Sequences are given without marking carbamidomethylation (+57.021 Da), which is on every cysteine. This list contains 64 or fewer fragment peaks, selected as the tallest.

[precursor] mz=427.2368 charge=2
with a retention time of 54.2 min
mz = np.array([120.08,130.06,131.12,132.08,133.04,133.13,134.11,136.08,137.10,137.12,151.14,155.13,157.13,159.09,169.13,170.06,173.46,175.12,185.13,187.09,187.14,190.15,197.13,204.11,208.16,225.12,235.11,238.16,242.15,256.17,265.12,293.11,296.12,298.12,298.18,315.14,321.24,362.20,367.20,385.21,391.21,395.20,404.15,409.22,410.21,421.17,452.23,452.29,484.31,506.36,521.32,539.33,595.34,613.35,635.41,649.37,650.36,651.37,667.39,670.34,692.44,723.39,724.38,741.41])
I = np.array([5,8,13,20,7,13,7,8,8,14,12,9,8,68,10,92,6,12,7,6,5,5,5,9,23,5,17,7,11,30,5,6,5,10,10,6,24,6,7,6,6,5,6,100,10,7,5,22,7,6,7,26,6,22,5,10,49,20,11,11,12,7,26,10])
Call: WQSPVTK(+8)
Probability correct: 0.99
PTMs: a heavy SILAC label on K7
Molecular formula: C33[13C]6H60N8[15N]2O11
Backbone bonds with an ion: 5 of 6
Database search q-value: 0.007
Order not shown by the fragments: P4-V5
Assigned peaks: {"y1-H2O": 137.12, "y1": 155.13, "immonium W": 159.09, "y2-H2O": 238.16, "y2": 256.17, "b2-NH3": 298.12, "internal-PVT": 298.18, "b2": 315.14, "internal-SPVT": 385.21, "y4": 452.29, "y5-H2O": 521.32, "y5": 539.33, "y6-H2O": 649.37, "y6-NH3": 650.36, "y6": 667.39}

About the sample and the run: Digestion protease: trypsin. Fragmentation was carried out by HCD, with Orbitrap Fusion as the instrument.